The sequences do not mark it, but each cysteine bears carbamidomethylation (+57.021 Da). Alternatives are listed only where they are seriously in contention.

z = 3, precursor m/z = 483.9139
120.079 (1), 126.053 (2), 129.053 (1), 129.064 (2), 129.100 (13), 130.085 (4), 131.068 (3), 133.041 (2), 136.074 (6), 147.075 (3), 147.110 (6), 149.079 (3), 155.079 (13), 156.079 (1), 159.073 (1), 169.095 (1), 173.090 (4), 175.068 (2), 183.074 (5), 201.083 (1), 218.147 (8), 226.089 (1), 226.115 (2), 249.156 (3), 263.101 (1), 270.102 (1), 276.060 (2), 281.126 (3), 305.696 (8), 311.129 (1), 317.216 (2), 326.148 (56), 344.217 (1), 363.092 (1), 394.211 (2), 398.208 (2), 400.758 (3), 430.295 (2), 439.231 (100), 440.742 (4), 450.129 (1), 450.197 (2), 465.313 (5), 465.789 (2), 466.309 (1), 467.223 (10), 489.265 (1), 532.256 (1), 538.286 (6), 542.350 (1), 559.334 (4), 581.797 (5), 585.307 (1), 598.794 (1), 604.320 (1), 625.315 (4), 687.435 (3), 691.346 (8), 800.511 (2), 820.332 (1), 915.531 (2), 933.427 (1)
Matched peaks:
- y1 +K, 147.110
- y2 +A, 218.147
- y3 +V, 317.216
- y4 +L, 430.295
- y5 +E, 559.334
- y6 +K, 687.435
- y6(2+), 344.217
- y7 +L, 800.511
- y7(2+), 400.758
- y8 +D, 915.531
- y9(2+) +C, 538.286
- y10(2+) +S, 581.797
- y11(2+) +S, 625.315
- b2 +EA, 201.083
- y1-H2O, 129.100
- y1-NH3, 130.085
- b2-H2O, 183.074
- b3-H2O, 270.102
- a2, 173.090
- imm(C(cam)), 133.041
Candidate peptides: {"EASSCDLKELVAK": "high"}
Calculated mass: 1448.7181 Da | Matched intensity: 23% | Bond coverage: 11 of 12 | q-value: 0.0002 | Observed mass: 1448.720 Da | Stretches of unproven order: E1-A2

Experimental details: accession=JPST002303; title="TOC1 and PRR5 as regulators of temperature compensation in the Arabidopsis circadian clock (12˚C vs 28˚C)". Material from Arabidopsis thaliana was analysed. The study asks how the Arabidopsis circadian clock keeps a period near 24 h across ambient temperatures, focusing on the clock proteins TOC1 and PRR5 and their temperature-dependent degradation by the E3 ligase LKP2. These proteomics runs compare plants at 12 °C and 28 °C. Proteins were cut into peptides with trypsin. Note that the data were acquired on Orbitrap Exploris 480 with HCD fragmentation.